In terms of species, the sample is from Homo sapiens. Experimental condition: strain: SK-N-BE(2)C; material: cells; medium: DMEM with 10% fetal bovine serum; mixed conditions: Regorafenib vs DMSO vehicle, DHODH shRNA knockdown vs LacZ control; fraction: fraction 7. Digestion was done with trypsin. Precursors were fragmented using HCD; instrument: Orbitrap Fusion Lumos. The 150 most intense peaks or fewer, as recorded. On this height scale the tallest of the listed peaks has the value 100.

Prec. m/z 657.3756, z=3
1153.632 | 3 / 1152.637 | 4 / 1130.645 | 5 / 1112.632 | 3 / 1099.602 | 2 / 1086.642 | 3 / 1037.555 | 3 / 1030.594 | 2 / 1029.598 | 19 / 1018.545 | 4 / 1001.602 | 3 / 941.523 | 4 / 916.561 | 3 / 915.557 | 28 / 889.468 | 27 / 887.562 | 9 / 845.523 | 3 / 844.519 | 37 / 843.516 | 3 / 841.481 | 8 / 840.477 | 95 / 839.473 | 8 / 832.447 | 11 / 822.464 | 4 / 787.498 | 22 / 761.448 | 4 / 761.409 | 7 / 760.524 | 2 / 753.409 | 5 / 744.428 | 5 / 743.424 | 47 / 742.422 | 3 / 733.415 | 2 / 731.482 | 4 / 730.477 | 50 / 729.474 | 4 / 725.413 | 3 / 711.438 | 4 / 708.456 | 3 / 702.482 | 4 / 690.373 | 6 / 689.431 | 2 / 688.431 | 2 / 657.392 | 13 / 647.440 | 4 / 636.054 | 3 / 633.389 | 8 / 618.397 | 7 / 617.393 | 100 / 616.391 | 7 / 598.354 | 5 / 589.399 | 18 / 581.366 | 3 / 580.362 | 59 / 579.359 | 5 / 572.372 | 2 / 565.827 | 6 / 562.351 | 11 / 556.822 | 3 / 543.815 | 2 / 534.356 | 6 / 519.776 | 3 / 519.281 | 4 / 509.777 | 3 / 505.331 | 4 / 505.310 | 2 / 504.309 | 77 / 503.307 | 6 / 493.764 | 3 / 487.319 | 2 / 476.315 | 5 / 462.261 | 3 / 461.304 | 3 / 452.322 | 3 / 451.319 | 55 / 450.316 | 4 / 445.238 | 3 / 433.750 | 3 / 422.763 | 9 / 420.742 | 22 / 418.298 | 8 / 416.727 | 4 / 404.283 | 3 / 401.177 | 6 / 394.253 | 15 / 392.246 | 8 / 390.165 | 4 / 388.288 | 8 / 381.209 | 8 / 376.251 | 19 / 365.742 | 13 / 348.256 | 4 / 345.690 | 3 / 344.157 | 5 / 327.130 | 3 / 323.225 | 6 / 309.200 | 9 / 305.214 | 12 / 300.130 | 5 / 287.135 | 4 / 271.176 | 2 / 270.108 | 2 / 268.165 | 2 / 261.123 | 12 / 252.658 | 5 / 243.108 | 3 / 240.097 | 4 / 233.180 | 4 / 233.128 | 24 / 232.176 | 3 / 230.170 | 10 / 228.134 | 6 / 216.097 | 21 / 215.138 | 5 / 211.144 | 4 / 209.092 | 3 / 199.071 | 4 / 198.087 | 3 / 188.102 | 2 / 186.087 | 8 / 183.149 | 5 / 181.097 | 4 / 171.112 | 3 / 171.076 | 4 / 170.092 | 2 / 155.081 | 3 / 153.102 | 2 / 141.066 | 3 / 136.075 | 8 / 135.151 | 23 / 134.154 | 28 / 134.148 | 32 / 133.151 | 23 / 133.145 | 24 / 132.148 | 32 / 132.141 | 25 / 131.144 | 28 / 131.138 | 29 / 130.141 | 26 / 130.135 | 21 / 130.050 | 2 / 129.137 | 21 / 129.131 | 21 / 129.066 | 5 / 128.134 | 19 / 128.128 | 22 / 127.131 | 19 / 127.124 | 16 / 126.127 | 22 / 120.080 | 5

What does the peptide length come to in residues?
A total of 13 residues.

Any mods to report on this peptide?
Yes; a TMTpro tag on the N-terminus and a TMTpro tag on K13.

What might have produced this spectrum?
* [TMTpro]-AQILGGANTPYEK[TMTpro] (high, 99%)

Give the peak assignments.
b3: 617.393
y4: 840.477
b2: 504.309
y2: 580.362
y1: 451.319
b4: 730.477
y3: 743.424
b6: 844.519
tag reporter: 134.148
tag reporter: 132.148
tag reporter: 131.138
tag reporter: 131.144
b7: 915.557
tag reporter: 134.154
tag reporter: 130.141
tag reporter: 132.141
tag reporter: 133.145
PY-28 internal: 233.128
tag reporter: 133.151
tag reporter: 135.151
tag reporter: 126.127
tag reporter: 128.128
y4^2: 420.742
b5: 787.498
tag reporter: 129.131
tag reporter: 130.135
tag reporter: 129.137
NT internal: 216.097
tag reporter: 127.131
b1: 376.251
b8: 1029.598
tag reporter: 128.134
a3: 589.399
tag reporter: 127.124
cleaved tag: 305.214
PY internal: 261.123
y2-18: 562.351
a7: 887.562
Y immonium: 136.075
y4 iso1: 841.481
AN internal: 186.087
b3 iso1: 618.397
LGG internal: 228.134
GGAN internal: 300.130
b9: 1130.645
GANT internal: 344.157
y3 iso1: 744.428
GA internal: 129.066
a2: 476.315
a4: 702.482
y5: 941.523
PYE internal: 390.165
b4 iso1: 731.482
y4-18: 822.464
y6-18^2: 519.281
ANT internal: 287.135
a1: 348.256
y5-18^2: 462.261
LG internal: 171.112
y1 iso1: 452.322
NT-18 internal: 198.087
y2 iso1: 581.366
b6 iso1: 845.523
y6-17^2: 519.776
b9-18: 1112.632
b7 iso1: 916.561
GAN internal: 243.108
y3-18: 725.413
y6-18: 1037.555
a8: 1001.602
NT-28 internal: 188.102
b8 iso1: 1030.594
b2 iso1: 505.310

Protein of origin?
Ubiquitin-conjugating enzyme E2 T (UBE2T, Q9NPD8), residues 36 to 48.

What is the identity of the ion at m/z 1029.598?
You are looking at b8 at m/z 1029.598, which corresponds to the first 8 residues (AQILGGAN), charge 1+.